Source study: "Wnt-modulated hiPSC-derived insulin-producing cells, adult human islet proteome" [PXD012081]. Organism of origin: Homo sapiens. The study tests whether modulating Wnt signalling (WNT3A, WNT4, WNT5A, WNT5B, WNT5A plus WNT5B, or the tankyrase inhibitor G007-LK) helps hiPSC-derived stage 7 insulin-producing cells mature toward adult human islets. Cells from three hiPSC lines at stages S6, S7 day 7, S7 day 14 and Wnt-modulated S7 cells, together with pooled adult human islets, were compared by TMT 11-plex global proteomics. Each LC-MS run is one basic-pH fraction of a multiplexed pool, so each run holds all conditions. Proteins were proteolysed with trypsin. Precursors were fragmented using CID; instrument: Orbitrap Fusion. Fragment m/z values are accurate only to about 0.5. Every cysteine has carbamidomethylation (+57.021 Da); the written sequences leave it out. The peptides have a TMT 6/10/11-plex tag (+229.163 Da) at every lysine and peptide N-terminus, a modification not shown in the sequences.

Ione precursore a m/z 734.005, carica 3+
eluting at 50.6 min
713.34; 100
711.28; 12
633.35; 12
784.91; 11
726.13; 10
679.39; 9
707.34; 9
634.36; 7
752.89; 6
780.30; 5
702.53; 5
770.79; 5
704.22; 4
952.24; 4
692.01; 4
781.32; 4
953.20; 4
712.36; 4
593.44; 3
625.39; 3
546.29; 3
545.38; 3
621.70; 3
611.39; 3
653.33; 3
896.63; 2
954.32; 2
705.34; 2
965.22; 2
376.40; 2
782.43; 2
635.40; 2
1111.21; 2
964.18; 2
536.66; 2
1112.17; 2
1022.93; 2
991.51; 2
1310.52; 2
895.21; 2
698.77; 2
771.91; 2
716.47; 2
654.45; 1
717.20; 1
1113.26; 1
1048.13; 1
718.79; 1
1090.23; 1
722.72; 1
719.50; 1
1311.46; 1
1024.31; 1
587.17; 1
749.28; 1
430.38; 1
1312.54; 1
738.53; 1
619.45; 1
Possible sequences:
* AENCPYM(+15.99)HGDFPCK (high, 99%)
Modified residues: oxidation on M7; Intensity explained: 16%; Bonds covered: 6 of 13; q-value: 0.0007; Protein: Zinc finger CCCH domain-containing protein 4 (ZC3H4, Q9UPT8); Species: Homo sapiens; Measured neutral mass: 2198.993 Da; Order taken from the database: A1-C4, P5-M7, P12-K14
Ions assigned:
ion	m/z
y7²⁺	545.38
y3	633.35
b9²⁺	653.33
b4	704.22
b4 iso1	705.34
b10²⁺	711.28
y4	780.30
y6	952.24